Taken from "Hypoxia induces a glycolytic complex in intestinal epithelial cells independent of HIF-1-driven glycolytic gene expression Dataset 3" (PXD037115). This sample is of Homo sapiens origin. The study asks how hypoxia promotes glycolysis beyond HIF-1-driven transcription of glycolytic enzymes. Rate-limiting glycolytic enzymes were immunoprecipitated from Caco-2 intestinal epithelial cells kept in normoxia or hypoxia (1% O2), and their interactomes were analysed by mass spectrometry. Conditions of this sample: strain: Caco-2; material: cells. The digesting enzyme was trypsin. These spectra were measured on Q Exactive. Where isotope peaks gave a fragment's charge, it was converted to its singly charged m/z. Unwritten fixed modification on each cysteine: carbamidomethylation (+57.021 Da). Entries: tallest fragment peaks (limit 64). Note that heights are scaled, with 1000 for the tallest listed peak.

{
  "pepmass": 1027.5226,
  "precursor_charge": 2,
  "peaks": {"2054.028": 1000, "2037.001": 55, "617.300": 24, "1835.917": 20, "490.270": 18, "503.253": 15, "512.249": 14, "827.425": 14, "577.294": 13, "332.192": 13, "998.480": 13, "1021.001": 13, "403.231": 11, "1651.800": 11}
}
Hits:
#1 AFLASPEYVNLPINGNGKQ plus a sodium ion in place of a proton (+21.982 Da), site not determined, probability 0.40
Neutral mass: 2053.031 Da
Ions assigned: y5 = 503.25, y6 +N = 617.30, y8 +PI = 827.43, y15 = 1651.80, y17 +LA = 1835.92, b3 +AFL = 332.19, b4 +A = 403.23, b5 +S = 490.27, precursor = 2054.03